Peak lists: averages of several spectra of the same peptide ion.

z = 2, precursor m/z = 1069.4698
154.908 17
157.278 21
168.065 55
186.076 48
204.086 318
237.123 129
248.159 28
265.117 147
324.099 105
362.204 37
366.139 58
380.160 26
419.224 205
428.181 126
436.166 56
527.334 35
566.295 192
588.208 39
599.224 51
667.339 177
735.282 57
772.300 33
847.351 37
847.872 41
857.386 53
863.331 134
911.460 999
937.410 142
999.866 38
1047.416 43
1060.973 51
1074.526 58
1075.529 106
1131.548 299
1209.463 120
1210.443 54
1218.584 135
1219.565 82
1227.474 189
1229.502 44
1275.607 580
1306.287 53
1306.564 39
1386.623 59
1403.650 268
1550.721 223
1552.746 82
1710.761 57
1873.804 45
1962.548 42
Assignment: TYYC(+57.02)FQGSGYPFTFGGGTK [almost certain]
Mods: carbamidomethylation on C4 | Elemental formula: C100H132N22O29S | Theoretical neutral mass: 2136.9251 Da | Bond coverage: 14 of 18
Peak labels: y2 at 248.16, y4 at 362.20, y5 at 419.22, y6 at 566.30, y7 at 667.34, y9 at 911.46, y10 at 1074.53, y11 at 1131.55, y12 at 1218.58, y13 at 1275.61, y14 at 1403.65, y15 at 1550.72, y16 at 1710.76, y17 at 1873.80, y17 2+ at 937.41, b2 at 265.12, b3 at 428.18, b4 at 588.21, b5 at 735.28, b6 at 863.33, b10 at 1227.47, y14-NH3 at 1386.62, y16-NH3 2+ at 847.35, b10-H2O at 1209.46, b10-NH3 at 1210.44, a2 at 237.12, precursor-NH3 2+ at 1060.97, YC(+57.02) internal at 324.10, C(+57.02)FQ internal at 436.17, YC(+57.02)FQ internal at 599.22

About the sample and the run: The spectra were recorded with HCD fragmentation.